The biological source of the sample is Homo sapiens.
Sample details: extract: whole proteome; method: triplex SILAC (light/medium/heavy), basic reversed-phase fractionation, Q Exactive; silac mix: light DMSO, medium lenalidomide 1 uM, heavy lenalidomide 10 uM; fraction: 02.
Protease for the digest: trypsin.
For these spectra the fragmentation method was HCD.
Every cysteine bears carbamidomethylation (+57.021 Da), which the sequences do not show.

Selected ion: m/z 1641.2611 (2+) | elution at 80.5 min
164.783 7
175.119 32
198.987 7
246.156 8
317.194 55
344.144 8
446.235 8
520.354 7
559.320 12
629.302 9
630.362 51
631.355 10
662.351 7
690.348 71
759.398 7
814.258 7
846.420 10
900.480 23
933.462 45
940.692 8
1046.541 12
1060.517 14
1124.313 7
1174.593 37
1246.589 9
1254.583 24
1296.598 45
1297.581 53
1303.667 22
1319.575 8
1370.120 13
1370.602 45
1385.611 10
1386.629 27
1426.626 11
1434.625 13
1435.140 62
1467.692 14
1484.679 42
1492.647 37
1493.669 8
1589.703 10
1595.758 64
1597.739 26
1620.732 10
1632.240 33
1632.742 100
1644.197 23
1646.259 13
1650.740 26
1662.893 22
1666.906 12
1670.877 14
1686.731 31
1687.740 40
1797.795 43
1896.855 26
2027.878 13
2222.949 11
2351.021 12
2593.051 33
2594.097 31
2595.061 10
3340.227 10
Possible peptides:
1) AKVDEFPLCGHMVSDEYEQLSSEALEAAR 99%
Formula: C140H217N37O50S2
Precursor mass error: +1.8 ppm
Share of listed intensity explained: 61%
Backbone bonds with an ion: 21 of 28
Protein: Large ribosomal subunit protein uL16 (RPL10, P27635)
Protein's organism: Homo sapiens
Measured neutral mass: 3280.508 Da
Stretches of unproven order: A1-D4, P7-L8, G10-H11, S14-D15, E16-Y17
Fragment ions:
164.783 7 ?
175.119 32 y1
198.987 7 ?
246.156 8 y2
317.194 55 y3
344.144 8 internal VDE
446.235 8 y4
520.354 7 ?
559.320 12 y5
629.302 9 ?
630.362 51 y6
631.355 10 ?
662.351 7 a6
690.348 71 b6
759.398 7 y7
814.258 7 ?
846.420 10 y8
900.480 23 b8
933.462 45 y9
940.692 8 ?
1046.541 12 y10
1060.517 14 b9
1124.313 7 ?
1174.593 37 y11
1246.589 9 ?
1254.583 24 b11
1296.598 45 y23²⁺
1297.581 53 ?
1303.667 22 y12
1319.575 8 ?
1370.120 13 y24²⁺
1370.602 45 ?
1385.611 10 b12
1386.629 27 ?
1426.626 11 ?
1434.625 13 y25²⁺
1435.140 62 ?
1467.692 14 b13-NH3
1484.679 42 b13
1492.647 37 ?
1493.669 8 ?
1589.703 10 ?
1595.758 64 y14
1597.739 26 ?
1620.732 10 ?
1632.240 33 precursor-H2O²⁺
1632.742 100 precursor-NH3²⁺
1644.197 23 ?
1646.259 13 ?
1650.740 26 ?
1662.893 22 ?
1666.906 12 ?
1670.877 14 ?
1686.731 31 b15
1687.740 40 b15 iso1
1797.795 43 y16
1896.855 26 y17
2027.878 13 ?
2222.949 11 ?
2351.021 12 ?
2593.051 33 ?
2594.097 31 ?
2595.061 10 ?
3340.227 10 ?